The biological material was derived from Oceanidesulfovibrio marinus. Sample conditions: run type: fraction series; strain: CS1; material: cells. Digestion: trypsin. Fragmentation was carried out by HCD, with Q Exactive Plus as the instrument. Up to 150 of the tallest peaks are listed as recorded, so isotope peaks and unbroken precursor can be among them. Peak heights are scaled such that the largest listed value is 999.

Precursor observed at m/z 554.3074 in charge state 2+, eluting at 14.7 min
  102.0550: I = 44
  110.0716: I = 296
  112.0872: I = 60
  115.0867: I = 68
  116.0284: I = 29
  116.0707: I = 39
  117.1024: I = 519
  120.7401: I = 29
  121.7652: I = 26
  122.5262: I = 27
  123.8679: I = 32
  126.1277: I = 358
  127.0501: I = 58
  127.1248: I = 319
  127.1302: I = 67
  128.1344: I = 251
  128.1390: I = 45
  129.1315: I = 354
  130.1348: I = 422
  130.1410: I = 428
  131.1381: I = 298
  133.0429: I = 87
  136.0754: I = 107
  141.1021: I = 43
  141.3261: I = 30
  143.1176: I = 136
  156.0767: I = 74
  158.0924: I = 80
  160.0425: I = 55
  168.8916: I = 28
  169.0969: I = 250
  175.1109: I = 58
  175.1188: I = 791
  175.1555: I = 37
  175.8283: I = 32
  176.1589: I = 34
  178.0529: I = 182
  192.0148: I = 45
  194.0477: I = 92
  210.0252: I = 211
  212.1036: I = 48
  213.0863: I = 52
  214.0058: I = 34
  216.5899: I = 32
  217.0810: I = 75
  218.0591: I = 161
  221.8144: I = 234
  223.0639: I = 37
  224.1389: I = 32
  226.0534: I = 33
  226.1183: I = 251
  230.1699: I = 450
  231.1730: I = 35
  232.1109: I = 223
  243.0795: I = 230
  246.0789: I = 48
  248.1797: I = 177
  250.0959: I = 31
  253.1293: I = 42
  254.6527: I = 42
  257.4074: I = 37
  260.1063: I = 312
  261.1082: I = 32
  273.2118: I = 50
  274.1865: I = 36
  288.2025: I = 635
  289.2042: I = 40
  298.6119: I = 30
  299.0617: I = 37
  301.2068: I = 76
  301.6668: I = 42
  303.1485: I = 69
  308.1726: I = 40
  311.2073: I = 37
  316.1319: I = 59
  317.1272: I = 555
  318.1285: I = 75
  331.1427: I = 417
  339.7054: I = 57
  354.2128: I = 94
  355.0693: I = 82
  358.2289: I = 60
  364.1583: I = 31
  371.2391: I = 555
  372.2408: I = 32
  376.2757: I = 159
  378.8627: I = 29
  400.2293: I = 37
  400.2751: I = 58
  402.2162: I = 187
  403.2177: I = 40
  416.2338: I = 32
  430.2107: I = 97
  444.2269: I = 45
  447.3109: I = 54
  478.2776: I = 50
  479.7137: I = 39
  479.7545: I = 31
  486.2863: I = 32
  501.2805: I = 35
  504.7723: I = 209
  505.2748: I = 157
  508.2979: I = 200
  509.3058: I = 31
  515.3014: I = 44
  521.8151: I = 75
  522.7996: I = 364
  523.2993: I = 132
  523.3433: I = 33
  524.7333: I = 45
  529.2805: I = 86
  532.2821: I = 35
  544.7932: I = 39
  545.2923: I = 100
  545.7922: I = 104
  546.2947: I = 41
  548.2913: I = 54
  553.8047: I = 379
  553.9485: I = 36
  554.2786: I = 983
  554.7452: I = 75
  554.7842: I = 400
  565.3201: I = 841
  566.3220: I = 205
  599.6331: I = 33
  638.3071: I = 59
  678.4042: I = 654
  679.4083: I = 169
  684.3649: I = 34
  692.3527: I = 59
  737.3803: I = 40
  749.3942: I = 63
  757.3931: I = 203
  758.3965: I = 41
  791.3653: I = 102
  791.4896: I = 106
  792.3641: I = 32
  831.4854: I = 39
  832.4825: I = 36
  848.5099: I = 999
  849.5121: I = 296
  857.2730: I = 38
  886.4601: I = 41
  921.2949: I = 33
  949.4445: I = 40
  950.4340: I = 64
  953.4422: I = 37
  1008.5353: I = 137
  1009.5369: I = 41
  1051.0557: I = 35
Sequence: VC(cam)GLIGHPVR [0.99]
Chemical formula: C48H82N16O12S
Calculated mass: 1106.6019 Da
Share of listed intensity explained: 53%
Bonds covered: 9 of 9
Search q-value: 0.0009
Peak labels:
m/z 848.5099: y8
m/z 565.3201: y5
m/z 175.1188: y1
m/z 678.4042: y6
m/z 371.2391: y3
m/z 317.1272: b3
m/z 130.1410: reporter
m/z 130.1348: reporter
m/z 331.1427: C(cam)GL internal
m/z 126.1277: reporter
m/z 129.1315: reporter
m/z 127.1248: reporter
m/z 260.1063: b2
m/z 131.1381: reporter
m/z 110.0716: imm H
m/z 849.5121: y8 iso1
m/z 128.1344: reporter
m/z 232.1109: a2
m/z 504.7723: y9++
m/z 566.3220: y5 iso1
m/z 508.2979: y4
m/z 402.2162: a4
m/z 679.4083: y6 iso1
m/z 218.0591: C(cam)G internal
m/z 505.2748: y9++ iso1
m/z 1008.5353: y9
m/z 791.4896: y7
m/z 545.7922: parent-NH3++
m/z 430.2107: b4
m/z 354.2128: y3-NH3
m/z 133.0429: imm C(cam)
m/z 158.0924: y1-NH3
m/z 318.1285: b3 iso1
m/z 127.1302: reporter
m/z 112.0872: imm R-NH3
m/z 339.7054: y6++
m/z 548.2913: y5-NH3
m/z 444.2269: C(cam)GLI internal
m/z 128.1390: reporter
m/z 1009.5369: y9 iso1
m/z 546.2947: parent-NH3++ iso1
m/z 308.1726: IGH internal
m/z 403.2177: a4 iso1
m/z 737.3803: b7
m/z 831.4854: y8-NH3
m/z 274.1865: y2
m/z 832.4825: y8-NH3 iso1
m/z 372.2408: y3 iso1
m/z 261.1082: b2 iso1
m/z 509.3058: y4 iso1